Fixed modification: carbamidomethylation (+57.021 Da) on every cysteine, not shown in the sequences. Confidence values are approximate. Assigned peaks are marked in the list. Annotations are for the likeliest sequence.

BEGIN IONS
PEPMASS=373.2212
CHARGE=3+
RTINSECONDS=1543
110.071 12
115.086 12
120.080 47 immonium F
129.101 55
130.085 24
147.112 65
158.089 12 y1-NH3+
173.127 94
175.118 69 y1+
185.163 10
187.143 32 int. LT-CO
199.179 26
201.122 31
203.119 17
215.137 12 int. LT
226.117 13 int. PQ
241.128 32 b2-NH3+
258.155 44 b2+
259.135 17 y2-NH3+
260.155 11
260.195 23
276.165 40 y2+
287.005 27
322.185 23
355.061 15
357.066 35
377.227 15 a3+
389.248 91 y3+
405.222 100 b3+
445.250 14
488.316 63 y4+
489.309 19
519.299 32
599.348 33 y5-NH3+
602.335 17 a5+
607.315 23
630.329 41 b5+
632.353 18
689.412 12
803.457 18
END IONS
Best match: TRFPQVLTR
Est. probability: 0.99
Modifications: none; Theoretical neutral mass: 1116.6404 Da; Matched intensity: 52%; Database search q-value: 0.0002; Observed mass: 1116.642 Da

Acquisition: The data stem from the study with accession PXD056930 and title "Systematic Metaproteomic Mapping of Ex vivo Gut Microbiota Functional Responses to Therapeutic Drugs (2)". Conditions of this sample: organism: human gut metagenome; material: feces (ex vivo cultured gut microbiota). Proteins were subjected to digestion with trypsin. Fragmentation by HCD; spectra measured on Orbitrap Exploris 480.